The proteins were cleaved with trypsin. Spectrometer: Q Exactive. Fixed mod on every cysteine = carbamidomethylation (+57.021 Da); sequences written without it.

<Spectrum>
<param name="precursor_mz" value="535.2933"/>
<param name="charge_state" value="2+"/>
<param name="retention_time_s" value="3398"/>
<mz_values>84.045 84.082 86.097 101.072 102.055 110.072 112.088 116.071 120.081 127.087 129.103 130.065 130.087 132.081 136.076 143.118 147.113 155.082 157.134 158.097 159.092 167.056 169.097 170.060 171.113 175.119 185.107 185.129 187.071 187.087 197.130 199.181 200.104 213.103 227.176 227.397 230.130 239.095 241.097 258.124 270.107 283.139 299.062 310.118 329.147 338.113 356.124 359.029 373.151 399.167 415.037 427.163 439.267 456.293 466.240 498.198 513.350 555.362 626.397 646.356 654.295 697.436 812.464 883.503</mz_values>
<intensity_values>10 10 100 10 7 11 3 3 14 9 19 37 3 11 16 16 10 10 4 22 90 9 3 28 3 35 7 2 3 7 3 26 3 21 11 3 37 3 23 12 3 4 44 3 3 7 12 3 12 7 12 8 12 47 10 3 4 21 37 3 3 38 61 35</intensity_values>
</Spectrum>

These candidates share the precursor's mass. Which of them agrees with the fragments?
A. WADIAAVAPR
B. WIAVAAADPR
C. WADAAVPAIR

WADAAVPAIR, option C. Counting the matched b and y ions gives 6 for A, 2 for B and 9 for C.

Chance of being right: 99%
Peaks accounted for: imm. L/I = 86.097 | imm. R-NH3 = 112.088 | internal AV-CO = 143.118 | internal AI-CO = 157.134 | imm. W = 159.092 | internal PA = 169.097 | internal AV = 171.113 | y1 = 175.119 | internal AI = 185.129 | internal AD = 187.071 | internal VP = 197.130 | a2 = 230.130 | b2 = 258.124 | internal ADAA = 329.147 | b3 = 373.151 | y4-NH3 = 439.267 | y4 = 456.293 | y5 = 555.362 | y6 = 626.397 | y7 = 697.436 | y8 = 812.464 | y9 = 883.503